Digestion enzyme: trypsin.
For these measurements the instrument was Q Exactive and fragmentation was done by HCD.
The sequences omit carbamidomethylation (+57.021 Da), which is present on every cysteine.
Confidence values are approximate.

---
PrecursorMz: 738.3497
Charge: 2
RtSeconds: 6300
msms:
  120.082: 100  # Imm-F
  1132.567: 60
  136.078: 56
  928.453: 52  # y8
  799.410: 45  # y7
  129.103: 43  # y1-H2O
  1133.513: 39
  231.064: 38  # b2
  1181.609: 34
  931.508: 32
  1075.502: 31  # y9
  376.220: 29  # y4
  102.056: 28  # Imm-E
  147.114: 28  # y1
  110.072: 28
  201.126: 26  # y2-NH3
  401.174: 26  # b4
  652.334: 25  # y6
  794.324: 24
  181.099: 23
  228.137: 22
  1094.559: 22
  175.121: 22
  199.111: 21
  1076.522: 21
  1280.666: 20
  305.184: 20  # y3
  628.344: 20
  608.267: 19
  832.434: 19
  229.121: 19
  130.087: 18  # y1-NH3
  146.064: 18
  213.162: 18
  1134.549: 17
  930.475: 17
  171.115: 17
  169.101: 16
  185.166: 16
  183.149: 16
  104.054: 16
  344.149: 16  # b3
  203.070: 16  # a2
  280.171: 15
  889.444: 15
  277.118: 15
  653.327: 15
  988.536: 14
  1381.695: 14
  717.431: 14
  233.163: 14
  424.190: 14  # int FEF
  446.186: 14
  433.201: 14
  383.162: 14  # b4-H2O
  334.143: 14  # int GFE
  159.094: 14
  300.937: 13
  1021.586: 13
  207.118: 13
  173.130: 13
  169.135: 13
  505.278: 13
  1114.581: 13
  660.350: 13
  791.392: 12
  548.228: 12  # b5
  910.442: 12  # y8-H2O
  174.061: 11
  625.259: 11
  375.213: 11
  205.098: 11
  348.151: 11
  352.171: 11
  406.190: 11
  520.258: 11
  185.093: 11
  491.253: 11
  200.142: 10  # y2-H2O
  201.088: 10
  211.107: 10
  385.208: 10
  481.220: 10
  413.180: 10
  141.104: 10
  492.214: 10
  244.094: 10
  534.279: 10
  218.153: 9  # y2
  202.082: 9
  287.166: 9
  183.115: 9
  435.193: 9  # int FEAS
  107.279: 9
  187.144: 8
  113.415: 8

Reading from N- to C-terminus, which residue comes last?
The residue is lysine (K).

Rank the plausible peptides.
DDLGFEFFEASAK
Probability correct: 99%

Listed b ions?
b2, b3, b4 and b5.